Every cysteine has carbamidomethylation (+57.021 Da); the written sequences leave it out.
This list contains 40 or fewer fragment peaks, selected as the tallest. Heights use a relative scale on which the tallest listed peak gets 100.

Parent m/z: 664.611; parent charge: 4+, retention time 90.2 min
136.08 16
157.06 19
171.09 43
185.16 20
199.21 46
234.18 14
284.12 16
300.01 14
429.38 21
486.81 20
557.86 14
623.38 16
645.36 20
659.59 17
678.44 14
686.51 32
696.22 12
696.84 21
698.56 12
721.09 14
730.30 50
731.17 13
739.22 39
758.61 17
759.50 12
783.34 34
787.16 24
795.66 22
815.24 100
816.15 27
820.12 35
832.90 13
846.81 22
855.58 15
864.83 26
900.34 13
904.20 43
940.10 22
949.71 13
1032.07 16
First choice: VVAPDLYVAVGISGAIQHLAGM(ox)KDSK
Conf.: strong, 90%
Mods: oxidation on M22 | Elemental formula: C118H195N31O36S | Calculated mass: 2654.4102 Da | Matched intensity: 46% | Backbone bonds with an ion: 8 of 25 | Residues the ladder does not order: A3-Y7, G11-I12, G14-D24, S25-K26
Interpreted peaks:
y2	234.18
y13^2+	686.51
y14^2+	730.30
y16^2+	815.24
y17^2+	864.83
y18^2+	900.34
y19^2+	949.71
y24^3+	820.12
b2	199.21
b7	758.61
y14-18^2+	721.09
y17-18^2+	855.58
a2	171.09
imm. Y	136.08

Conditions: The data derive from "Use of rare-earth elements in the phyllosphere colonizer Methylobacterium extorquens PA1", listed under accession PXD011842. Biological source: Methylorubrum extorquens PA1. Sample details: strain: PA1; material: bacterial cells. Cleaved with trypsin. Instrument: Orbitrap Fusion, HCD. Low-resolution MS/MS; allow 0.5 m/z on fragment masses.